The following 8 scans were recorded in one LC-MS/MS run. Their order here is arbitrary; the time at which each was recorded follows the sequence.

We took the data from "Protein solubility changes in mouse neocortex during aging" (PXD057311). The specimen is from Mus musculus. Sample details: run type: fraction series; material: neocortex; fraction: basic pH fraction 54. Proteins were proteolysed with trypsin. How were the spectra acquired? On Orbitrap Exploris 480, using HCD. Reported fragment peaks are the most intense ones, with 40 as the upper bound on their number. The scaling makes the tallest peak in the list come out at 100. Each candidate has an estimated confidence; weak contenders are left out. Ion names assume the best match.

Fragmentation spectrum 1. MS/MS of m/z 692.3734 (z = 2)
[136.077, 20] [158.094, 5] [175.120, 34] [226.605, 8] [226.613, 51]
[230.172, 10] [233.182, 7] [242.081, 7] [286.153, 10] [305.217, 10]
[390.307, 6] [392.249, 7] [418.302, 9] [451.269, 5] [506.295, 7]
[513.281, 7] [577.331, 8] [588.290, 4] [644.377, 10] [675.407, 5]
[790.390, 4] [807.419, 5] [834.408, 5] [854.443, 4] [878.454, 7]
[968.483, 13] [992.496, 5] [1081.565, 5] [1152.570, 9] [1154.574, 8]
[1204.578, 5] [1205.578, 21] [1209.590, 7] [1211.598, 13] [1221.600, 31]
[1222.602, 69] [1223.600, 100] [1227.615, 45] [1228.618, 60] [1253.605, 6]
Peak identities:
175.120  y1 +R
807.419  y6
878.454  y7 +A
992.496  y8 +N
392.249  b1 +(+304.21)-S
506.295  b2 +N
577.331  b3 +A
854.443  b5 +NY
968.483  b6 +N
1081.565  b7 +L
158.094  y1-NH3
286.153  y2-NH3
513.281  y4-NH3
790.390  y6-NH3
136.077  Y immonium
305.217  tag ion
Hits:
- (+304.21)-SNANYNLQR - very high
RT (min): 25.3

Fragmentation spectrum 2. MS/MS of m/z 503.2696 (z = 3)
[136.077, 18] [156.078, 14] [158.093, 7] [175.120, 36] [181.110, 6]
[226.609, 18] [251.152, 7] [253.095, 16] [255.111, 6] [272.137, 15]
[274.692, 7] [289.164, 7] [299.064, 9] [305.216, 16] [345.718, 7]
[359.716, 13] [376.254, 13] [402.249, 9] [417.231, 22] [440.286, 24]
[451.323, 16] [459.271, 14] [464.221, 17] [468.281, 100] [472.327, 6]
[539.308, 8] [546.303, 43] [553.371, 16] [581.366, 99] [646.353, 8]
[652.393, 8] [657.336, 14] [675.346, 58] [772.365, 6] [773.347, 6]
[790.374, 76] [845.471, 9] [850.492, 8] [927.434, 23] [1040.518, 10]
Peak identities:
175.120  y1 +R
289.164  y2 +N
402.249  y3 +L
459.271  y4 +G
546.303  y5 +S
675.346  y6 +E
790.374  y7 +D
927.434  y8 +H
464.221  y8++
1040.518  y9 +L
468.281  b1 +(+304.21)-Y
581.366  b2 +L
359.716  b3++ +H
417.231  b4++ +D
158.093  y1-NH3
272.137  y2-NH3
657.336  y6-H2O
772.365  y7-H2O
773.347  y7-NH3
440.286  a1
553.371  a2
251.152  LH internal
253.095  HD internal
136.077  Y immonium
305.216  tag ion
Hits:
- (+304.21)-YLHDESGLNR - very high
RT (min): 36.2

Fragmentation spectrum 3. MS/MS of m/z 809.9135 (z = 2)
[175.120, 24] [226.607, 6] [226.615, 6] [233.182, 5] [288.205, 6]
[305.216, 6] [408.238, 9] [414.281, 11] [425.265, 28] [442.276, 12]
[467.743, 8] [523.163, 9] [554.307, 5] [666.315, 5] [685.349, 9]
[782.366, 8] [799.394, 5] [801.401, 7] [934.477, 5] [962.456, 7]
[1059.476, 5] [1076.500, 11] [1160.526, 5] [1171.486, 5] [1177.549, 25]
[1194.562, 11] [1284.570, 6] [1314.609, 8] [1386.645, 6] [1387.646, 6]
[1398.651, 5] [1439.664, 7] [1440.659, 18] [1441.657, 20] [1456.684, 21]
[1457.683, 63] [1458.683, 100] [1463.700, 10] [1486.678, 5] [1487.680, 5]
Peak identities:
175.120  y1 +R
288.205  y2 +I
425.265  y3 +H
554.307  y4 +E
685.349  y5 +M
799.394  y6 +N
962.456  y7 +Y
1076.500  y8 +N
1177.549  y9 +T
442.276  b1 +(+304.21)-H
934.477  b5
467.743  b5++
1194.562  b7 +ME
666.315  b8++ +H
408.238  y3-NH3
782.366  y6-NH3
1059.476  y8-NH3
1160.526  y9-NH3
414.281  a1
801.401  prec-NH3++
305.216  tag ion
Hits:
- (+304.21)-HTNYNMEHIR - very high
RT (min): 15.8

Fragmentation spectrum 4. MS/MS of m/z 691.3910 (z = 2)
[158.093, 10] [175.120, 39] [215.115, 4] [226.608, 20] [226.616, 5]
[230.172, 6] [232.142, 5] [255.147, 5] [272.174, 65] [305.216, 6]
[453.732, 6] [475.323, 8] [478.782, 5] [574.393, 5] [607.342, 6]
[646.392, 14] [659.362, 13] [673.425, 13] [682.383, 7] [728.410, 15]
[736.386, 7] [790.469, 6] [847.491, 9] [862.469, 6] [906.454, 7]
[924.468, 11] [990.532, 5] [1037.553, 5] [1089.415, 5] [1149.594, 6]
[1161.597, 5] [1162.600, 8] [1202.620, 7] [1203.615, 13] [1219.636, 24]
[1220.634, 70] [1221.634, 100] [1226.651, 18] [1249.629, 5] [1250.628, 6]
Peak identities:
175.120  y1 +R
232.142  y2 +G
646.392  y6
862.469  y8 +SE
990.532  y9 +Q
607.342  b3 +(+304.21)-SQS
736.386  b4 +E
924.468  b6 +TS
1037.553  b7 +L
158.093  y1-NH3
215.115  y2-NH3
906.454  b6-H2O
682.383  prec-H2O++
305.216  tag ion
Hits:
- (+304.21)-SQSETSLLGR - very high
RT (min): 47.5

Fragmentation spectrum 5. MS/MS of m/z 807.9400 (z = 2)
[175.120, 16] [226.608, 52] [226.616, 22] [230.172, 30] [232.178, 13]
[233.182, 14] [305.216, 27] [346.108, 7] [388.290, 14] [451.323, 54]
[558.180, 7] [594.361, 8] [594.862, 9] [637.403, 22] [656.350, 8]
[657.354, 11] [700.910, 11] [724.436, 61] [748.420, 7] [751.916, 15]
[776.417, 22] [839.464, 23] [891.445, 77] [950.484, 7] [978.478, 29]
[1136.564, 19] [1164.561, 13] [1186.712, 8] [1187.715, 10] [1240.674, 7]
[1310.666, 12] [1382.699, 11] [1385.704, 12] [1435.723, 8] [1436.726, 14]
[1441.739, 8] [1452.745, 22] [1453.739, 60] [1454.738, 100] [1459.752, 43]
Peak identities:
451.323  y1 +K(+304.21)
637.403  y2 +W
724.436  y3 +S
839.464  y4 +D
700.910  y6++ +EK(+304.21)
776.417  b4
891.445  b5 +D
978.478  b6 +S
1164.561  b7 +W
748.420  a4
950.484  a6
1136.564  a7
305.216  tag ion
Hits:
- (+42.01)-GDEK(+304.21)DSWK(+304.21) - very high
RT (min): 61.1

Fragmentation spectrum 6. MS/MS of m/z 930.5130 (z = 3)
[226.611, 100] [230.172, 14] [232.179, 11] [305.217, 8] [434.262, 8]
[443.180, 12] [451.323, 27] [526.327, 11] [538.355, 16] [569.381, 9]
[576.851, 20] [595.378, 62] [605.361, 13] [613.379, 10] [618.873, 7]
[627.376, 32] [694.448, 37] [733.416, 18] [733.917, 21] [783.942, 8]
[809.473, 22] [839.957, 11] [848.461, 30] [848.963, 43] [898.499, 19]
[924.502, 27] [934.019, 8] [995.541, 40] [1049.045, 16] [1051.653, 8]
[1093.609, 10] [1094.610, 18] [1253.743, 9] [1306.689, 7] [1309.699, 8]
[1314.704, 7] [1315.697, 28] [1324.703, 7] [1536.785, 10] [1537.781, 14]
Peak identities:
451.323  y1 +K(+304.21)
538.355  y2 +S
595.378  y3 +G
694.448  y4 +V
809.473  y5 +D
924.502  y6 +D
995.541  y7 +A
1094.610  y8 +V
1324.703  y10 +TE
1536.785  y12 +PD
434.262  b1 +(+304.21)-E
1051.653  b4 +K(+304.21)GQ
526.327  b4++
576.851  b5++ +T
1253.743  b6 +T
627.376  b6++
733.416  b8++ +PD
783.942  b9++ +T
848.461  b10++ +E
1306.689  y10-H2O
839.957  b10-NH3++
443.180  PDTE internal
305.217  tag ion
733.917  b8++ 13C
848.963  b10++ 13C
1537.781  y12 13C
Hits:
- (+304.21)-EK(+304.21)GQTTPDTEVADDVGSK(+304.21) - very high
RT (min): 65.7

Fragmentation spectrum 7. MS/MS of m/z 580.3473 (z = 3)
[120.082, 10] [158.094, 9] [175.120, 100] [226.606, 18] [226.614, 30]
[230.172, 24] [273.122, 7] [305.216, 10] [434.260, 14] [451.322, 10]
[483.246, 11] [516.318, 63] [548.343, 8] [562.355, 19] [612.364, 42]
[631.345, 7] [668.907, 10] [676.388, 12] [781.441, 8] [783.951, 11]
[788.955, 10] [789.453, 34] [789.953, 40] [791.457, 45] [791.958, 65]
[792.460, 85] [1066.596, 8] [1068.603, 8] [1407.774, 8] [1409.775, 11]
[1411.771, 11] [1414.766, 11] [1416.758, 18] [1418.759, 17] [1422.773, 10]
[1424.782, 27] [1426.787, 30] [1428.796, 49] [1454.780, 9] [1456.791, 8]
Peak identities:
175.120  y1 +R
516.318  y4 +LID
631.345  y5 +D
434.260  b1 +(+304.21)-E
676.388  b3 +LE
612.364  b5++ +K(+304.21)D
668.907  b6++ +L
158.094  y1-NH3
273.122  y2-NH3
305.216  tag ion
Hits:
- (+304.21)-ELEK(+304.21)DLIDR - very high
RT (min): 76.9

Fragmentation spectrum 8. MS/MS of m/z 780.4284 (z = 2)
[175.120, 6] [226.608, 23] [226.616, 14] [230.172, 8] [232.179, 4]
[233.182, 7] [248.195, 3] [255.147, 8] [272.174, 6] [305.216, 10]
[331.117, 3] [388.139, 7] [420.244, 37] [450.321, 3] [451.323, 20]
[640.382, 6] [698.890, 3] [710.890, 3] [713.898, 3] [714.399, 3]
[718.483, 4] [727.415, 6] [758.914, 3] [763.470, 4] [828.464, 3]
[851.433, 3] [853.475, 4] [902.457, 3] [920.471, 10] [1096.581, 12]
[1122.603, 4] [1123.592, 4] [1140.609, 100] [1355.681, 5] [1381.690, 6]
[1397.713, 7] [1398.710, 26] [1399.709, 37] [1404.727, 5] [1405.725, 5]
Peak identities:
175.120  y1 +R
272.174  y2 +P
640.382  y6
727.415  y7 +S
828.464  y8 +T
1140.609  y11 +PSQ
420.244  b1 +(+304.21)-D
920.471  b6
255.147  y2-NH3
1122.603  y11-H2O
1123.592  y11-NH3
902.457  b6-H2O
305.216  tag ion
Hits:
- (+304.21)-DPSQTSPLGTPR - very high
RT (min): 47.7